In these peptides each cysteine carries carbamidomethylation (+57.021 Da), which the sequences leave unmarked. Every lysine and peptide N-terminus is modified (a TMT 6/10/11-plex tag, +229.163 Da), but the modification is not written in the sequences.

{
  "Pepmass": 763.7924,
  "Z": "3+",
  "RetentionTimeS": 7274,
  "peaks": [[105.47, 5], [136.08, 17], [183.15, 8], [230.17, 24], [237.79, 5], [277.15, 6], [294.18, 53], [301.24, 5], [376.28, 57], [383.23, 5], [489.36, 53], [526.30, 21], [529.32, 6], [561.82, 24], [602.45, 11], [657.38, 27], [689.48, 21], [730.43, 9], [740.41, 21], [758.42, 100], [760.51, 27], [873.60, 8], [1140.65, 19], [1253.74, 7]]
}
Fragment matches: 136.08 [imm(Y)], 230.17 [tag ion], 277.15 [internal LY], 301.24 [a1], 376.28 [y1], 383.23 [internal PLTA], 489.36 [y2], 529.32 [b3], 602.45 [y3], 657.38 [b4], 689.48 [y4], 730.43 [a5], 740.41 [b5-H2O], 758.42 [b5], 760.51 [y5], 873.60 [y6], 1140.65 [b9], 1253.74 [b10]
Best match: VAEQTPLTALYIASLIK [99%]
Elemental formula: C101[13C]8H183N21[15N]2O29; Calculated mass: 2288.3761 Da; Precursor error: -9.1 ppm; Explained intensity: 79%; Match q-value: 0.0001

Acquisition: Sample origin: Danio rerio. Tissue homogenized in urea/thiourea/CHAPS/TEAB; TCEP reduction, iodoacetamide alkylation, overnight trypsin digestion; TMT-6plex labelling and pooling; nanoLC gradient 5–95% acetonitrile, data-dependent acquisition on Q Exactive. Recorded for this sample: material: liver; time: 21 days exposure. For digestion, trypsin was used. Mass spectrometer used: Q Exactive.